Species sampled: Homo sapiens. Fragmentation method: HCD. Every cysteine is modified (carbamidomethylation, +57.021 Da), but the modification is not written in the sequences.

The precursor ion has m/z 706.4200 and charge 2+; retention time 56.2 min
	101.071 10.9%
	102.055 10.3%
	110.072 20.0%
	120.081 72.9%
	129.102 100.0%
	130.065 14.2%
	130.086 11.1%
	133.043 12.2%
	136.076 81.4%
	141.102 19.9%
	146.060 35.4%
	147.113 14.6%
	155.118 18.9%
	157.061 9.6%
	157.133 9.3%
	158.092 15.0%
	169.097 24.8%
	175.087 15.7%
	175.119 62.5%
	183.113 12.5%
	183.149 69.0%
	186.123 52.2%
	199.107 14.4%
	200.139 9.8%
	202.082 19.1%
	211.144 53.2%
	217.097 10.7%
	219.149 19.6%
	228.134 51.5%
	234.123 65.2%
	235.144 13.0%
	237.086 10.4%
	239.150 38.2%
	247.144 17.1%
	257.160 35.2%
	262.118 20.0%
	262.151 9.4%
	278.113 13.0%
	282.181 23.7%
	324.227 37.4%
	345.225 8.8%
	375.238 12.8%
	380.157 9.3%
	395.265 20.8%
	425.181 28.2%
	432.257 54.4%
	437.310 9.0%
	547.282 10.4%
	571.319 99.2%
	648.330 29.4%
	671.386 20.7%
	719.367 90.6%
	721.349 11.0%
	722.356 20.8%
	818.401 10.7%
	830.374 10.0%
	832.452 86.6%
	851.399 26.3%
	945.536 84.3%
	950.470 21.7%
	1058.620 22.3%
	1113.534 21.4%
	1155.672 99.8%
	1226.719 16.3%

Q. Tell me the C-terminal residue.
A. Arginine, symbol R.

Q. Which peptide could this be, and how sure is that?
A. GKAPILIATDVASR
Conf.: 99%

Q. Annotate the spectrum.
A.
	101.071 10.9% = unassigned
	102.055 10.3% = unassigned
	110.072 20.0% = unassigned
	120.081 72.9% = unassigned
	129.102 100.0% = unassigned
	130.065 14.2% = unassigned
	130.086 11.1% = unassigned
	133.043 12.2% = unassigned
	136.076 81.4% = unassigned
	141.102 19.9% = unassigned
	146.060 35.4% = unassigned
	147.113 14.6% = unassigned
	155.118 18.9% = unassigned
	157.061 9.6% = unassigned
	157.133 9.3% = unassigned
	158.092 15.0% = y1-NH3
	169.097 24.8% = b2-NH3
	175.087 15.7% = unassigned
	175.119 62.5% = y1
	183.113 12.5% = unassigned
	183.149 69.0% = unassigned
	186.123 52.2% = b2
	199.107 14.4% = unassigned
	200.139 9.8% = unassigned
	202.082 19.1% = unassigned
	211.144 53.2% = unassigned
	217.097 10.7% = unassigned
	219.149 19.6% = unassigned
	228.134 51.5% = unassigned
	234.123 65.2% = unassigned
	235.144 13.0% = unassigned
	237.086 10.4% = unassigned
	239.150 38.2% = b3-H2O
	247.144 17.1% = unassigned
	257.160 35.2% = b3
	262.118 20.0% = unassigned
	262.151 9.4% = y2
	278.113 13.0% = unassigned
	282.181 23.7% = int API
	324.227 37.4% = int PIL
	345.225 8.8% = unassigned
	375.238 12.8% = unassigned
	380.157 9.3% = unassigned
	395.265 20.8% = int APIL
	425.181 28.2% = unassigned
	432.257 54.4% = y4
	437.310 9.0% = int PILI
	547.282 10.4% = y5
	571.319 99.2% = unassigned
	648.330 29.4% = y6
	671.386 20.7% = unassigned
	719.367 90.6% = y7
	721.349 11.0% = unassigned
	722.356 20.8% = unassigned
	818.401 10.7% = unassigned
	830.374 10.0% = unassigned
	832.452 86.6% = y8
	851.399 26.3% = unassigned
	945.536 84.3% = y9
	950.470 21.7% = unassigned
	1058.620 22.3% = y10
	1113.534 21.4% = unassigned
	1155.672 99.8% = y11
	1226.719 16.3% = y12

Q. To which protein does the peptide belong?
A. Probable ATP-dependent RNA helicase DDX5 (DDX5, P17844), residues 390 to 403 (shared; other genes: 1).

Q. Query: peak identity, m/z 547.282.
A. mz=547.282; ion=y5; description=the last 5 residues (DVASR), charge 1+

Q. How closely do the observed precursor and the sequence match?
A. The mass error is +4.2 ppm, as the calculated m/z is 706.4170.